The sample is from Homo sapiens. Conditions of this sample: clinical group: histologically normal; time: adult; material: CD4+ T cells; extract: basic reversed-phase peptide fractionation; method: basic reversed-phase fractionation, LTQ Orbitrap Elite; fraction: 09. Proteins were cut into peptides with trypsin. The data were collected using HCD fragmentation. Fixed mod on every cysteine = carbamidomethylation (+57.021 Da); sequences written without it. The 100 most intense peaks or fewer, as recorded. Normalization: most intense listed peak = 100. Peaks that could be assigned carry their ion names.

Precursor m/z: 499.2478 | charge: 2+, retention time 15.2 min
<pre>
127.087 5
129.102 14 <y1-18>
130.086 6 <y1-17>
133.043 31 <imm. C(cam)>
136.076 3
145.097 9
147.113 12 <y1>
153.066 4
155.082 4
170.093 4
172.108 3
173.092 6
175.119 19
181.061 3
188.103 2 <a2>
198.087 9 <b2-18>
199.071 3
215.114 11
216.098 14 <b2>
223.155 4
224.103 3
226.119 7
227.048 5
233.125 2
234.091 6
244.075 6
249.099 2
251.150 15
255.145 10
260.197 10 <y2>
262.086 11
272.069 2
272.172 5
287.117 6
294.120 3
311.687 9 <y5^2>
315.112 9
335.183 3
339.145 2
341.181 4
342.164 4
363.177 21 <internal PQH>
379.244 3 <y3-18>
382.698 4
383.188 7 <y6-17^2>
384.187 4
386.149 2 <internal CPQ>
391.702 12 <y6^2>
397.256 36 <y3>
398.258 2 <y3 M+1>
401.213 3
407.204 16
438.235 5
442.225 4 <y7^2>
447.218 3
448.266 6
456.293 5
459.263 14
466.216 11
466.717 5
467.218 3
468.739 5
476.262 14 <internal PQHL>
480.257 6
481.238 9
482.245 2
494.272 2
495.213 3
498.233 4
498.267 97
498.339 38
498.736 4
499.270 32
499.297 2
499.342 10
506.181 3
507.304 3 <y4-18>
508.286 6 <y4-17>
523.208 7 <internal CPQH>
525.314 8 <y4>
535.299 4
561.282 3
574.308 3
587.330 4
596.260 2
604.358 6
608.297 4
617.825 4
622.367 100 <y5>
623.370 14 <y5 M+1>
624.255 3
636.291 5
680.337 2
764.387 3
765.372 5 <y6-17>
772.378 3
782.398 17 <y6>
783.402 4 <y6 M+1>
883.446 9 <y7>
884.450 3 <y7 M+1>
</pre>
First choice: (carb)-ATCPQHLK (99%)
Molecular formula: C41H68N14O13S
Backbone bonds with an ion: 7 of 7
Order not fixed by the main ion series: none